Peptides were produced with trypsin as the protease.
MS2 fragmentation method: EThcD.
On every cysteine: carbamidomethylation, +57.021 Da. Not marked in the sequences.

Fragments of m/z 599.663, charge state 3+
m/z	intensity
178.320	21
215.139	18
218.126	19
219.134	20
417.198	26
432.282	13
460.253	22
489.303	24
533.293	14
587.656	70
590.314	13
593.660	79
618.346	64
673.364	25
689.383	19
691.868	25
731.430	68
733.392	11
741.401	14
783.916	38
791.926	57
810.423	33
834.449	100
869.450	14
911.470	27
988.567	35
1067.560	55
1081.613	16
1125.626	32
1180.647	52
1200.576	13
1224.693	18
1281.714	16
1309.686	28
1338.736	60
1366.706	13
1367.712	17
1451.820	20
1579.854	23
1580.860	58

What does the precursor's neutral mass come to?
Take the m/z, subtract 1.00728, multiply what remains by 3, and you get 1795.967 Da.

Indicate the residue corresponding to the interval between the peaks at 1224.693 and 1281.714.
Observed difference: 57.021. Matching residue: glycine (G). Residue mass: 57.021.

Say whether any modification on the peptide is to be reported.
No.

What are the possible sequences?
LTTVGEIGVTHVGGLESK
Confidence: 0.99

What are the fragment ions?
- b2, 215.139
- z2, 218.126
- z2+H, 219.134
- c4, 432.282
- z4, 460.253
- c5, 489.303
- y5, 533.293
- y6, 590.314
- precursor-H2O+++, 593.660
- c6, 618.346
- z7, 673.364
- y7, 689.383
- y14++, 691.868
- c7, 731.430
- z15++, 733.392
- y15++, 741.401
- z16++, 783.916
- y16++, 791.926
- z8, 810.423
- c17++, 834.449
- z9, 911.470
- c10, 988.567
- z11, 1067.560
- c11, 1125.626
- z12, 1180.647
- c12, 1224.693
- c13, 1281.714
- z13, 1309.686
- c14, 1338.736
- z14, 1366.706
- z14+H, 1367.712
- c15, 1451.820
- c16-H, 1579.854
- c16, 1580.860